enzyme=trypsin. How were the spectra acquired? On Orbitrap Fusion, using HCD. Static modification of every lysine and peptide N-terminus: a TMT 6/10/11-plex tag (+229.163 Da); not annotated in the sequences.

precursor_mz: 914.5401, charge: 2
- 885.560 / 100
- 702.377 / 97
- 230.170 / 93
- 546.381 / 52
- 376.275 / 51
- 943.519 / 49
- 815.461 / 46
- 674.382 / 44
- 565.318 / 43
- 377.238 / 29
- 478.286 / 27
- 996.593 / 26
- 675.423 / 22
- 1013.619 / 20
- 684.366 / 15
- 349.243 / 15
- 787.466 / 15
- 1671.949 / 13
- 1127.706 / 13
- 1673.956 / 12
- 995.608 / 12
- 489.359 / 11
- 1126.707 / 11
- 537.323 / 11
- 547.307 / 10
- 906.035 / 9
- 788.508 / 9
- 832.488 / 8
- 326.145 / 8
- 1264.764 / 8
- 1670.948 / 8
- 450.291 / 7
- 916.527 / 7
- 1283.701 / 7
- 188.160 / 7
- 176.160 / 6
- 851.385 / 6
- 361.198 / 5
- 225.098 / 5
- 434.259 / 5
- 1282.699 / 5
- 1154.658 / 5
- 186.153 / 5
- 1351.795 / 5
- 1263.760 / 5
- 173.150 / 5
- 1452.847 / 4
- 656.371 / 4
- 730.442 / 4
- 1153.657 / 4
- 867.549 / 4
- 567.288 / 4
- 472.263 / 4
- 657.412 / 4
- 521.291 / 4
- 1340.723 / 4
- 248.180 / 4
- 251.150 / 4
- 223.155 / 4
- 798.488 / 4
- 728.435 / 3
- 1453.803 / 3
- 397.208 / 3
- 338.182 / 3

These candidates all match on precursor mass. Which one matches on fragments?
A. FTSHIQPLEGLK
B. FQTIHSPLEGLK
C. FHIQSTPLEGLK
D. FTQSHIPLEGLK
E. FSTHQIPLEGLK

Candidate A: FTSHIQPLEGLK.

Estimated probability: 99%
Labelled peaks: internal HI-CO = 223.155 | internal SH = 225.098 | intact tag = 230.170 | internal HI = 251.150 | internal TSH = 326.145 | internal SHI = 338.182 | a1 = 349.243 | y1 = 376.275 | b1 = 377.238 | internal PLEG = 397.208 | a2 = 450.291 | b6++ = 472.263 | b2 = 478.286 | y2 = 489.359 | a3 = 537.323 | y3 = 546.381 | b3-H2O = 547.307 | b3 = 565.318 | y4-H2O = 657.412 | a4 = 674.382 | y4 = 675.423 | b4-H2O = 684.366 | b4 = 702.377 | a5 = 787.466 | y5 = 788.508 | b5 = 815.461 | y6-H2O = 867.549 | y6 = 885.560 | b6 = 943.519 | y7-H2O = 995.608 | y7-NH3 = 996.593 | y7 = 1013.619 | y8 = 1126.707 | y8 iso1 = 1127.706 | b8 = 1153.657 | b8 iso1 = 1154.658 | y9 = 1263.760 | b9 = 1282.699 | b9 iso1 = 1283.701